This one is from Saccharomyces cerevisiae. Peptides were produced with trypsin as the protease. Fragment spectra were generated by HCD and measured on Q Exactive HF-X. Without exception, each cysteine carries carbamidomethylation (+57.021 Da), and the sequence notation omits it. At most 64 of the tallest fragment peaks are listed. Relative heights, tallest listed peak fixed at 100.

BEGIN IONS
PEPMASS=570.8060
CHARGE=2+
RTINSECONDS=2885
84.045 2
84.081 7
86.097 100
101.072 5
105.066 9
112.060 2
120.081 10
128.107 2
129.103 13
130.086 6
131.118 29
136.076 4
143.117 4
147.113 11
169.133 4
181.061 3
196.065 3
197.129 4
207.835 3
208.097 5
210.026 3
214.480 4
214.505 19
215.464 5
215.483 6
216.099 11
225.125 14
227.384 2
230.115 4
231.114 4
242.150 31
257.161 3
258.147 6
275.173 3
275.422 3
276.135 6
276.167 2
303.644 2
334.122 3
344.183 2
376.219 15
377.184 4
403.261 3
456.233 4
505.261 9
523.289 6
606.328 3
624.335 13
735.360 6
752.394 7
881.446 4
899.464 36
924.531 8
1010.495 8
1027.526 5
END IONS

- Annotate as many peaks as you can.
  147.113 y(1) +K, 275.173 y(2) +Q, 376.219 y(3) +T, 523.289 y(4) +F, 624.335 y(5) +T, 752.394 y(6) +Q, 899.464 y(7) +F, 1027.526 y(8) +Q, 242.150 b(2) +IQ, 129.103 y(1)-H2O, 130.086 y(1)-NH3, 257.161 y(2)-H2O, 258.147 y(2)-NH3, 606.328 y(5)-H2O, 881.446 y(7)-H2O, 1010.495 y(8)-NH3, 505.261 y(8)-H2O 2+, 225.125 b(2)-NH3, 230.115 int QT, 276.135 int QF, 377.184 int FQT, 84.045 imm Q-NH3, 84.081 imm K-NH3, 86.097 imm L/I, 101.072 imm Q, 120.081 imm F

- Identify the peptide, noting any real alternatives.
  #1 IQFQTFTQK	99%

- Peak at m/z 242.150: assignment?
  m/z 242.150 is assigned as b(2), that is, the first 2 residues (IQ), charge 1+.

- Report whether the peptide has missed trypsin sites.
  None present.